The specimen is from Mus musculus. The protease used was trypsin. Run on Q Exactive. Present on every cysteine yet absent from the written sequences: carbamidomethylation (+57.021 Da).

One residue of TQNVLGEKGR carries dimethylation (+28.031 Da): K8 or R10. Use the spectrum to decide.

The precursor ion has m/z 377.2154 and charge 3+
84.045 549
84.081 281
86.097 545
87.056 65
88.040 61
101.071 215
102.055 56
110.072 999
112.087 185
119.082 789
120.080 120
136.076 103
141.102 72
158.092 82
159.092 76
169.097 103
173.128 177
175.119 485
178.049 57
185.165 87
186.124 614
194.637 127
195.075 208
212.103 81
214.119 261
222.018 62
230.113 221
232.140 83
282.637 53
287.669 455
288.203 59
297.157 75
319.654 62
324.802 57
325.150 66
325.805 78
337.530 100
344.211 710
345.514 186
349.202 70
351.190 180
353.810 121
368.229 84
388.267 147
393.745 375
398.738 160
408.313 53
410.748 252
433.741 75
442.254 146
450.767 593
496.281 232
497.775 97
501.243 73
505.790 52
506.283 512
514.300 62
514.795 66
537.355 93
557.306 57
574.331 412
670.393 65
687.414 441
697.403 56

The fragment evidence, y1 at 175.119 and y2 at 232.140, agrees with K8 but not with R10. The site is K8, and the peptide is written TQNVLGEK[+28.0313]GR.

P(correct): 0.90
Identified fragments:
ion	m/z
y1	175.119
y2	232.140
y3	388.267
y3++	194.637
y5	574.331
y5++	287.669
y6	687.414
y6++	344.211
y7++	393.745
y8++	450.767
y9++	514.795
b2	230.113
y1-NH3	158.092
y3-NH3++	186.124
y5-NH3	557.306
y6-NH3	670.393
y8-NH3++	442.254
y9-H2O++	505.790
y9-NH3++	506.283
b2-H2O	212.103
int NV	214.119
imm(E-H2O)	84.045
imm(L/I)	86.097
imm(N)	87.056
imm(Q)	101.071
imm(E)	102.055
imm(R-NH3)	112.087